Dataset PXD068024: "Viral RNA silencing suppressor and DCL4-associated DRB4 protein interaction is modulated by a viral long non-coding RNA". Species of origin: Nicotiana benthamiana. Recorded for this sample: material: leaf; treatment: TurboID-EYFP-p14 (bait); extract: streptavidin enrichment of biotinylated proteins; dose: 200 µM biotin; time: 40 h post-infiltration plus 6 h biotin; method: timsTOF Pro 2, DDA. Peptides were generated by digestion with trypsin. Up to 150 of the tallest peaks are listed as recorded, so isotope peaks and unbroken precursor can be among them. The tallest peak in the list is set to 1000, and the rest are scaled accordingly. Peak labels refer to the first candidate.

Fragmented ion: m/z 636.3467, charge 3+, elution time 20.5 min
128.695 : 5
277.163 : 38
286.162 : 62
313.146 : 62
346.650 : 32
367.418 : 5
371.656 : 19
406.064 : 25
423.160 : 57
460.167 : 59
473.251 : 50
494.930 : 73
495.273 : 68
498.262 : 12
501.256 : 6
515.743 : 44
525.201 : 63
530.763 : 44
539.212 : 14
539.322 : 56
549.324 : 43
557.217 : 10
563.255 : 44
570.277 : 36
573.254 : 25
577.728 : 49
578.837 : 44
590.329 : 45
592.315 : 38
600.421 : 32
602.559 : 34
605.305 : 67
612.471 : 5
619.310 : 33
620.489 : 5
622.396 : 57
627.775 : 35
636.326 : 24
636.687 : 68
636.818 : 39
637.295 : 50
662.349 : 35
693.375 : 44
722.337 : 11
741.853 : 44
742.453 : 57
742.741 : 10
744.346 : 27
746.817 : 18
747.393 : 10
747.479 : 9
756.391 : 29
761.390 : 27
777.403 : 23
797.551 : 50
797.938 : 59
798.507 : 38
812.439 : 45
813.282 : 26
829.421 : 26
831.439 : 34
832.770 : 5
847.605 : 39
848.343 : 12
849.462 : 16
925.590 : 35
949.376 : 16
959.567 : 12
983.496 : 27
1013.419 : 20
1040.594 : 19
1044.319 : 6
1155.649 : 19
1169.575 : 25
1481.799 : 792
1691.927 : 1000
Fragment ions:
mz,ion
313.146,b3
460.167,ETND internal
557.217,PETND internal
600.421,y5
797.938,y14 2+
925.590,y8
1040.594,y9
1481.799,y13
1691.927,y15
Proposed sequence: SQPIPETNDEPVKVVVR (prob. 0.90)
PTMs: none | Precursor error: +1.2 ppm | Intensity explained: 49% | Backbone bonds with an ion: 6 of 16 | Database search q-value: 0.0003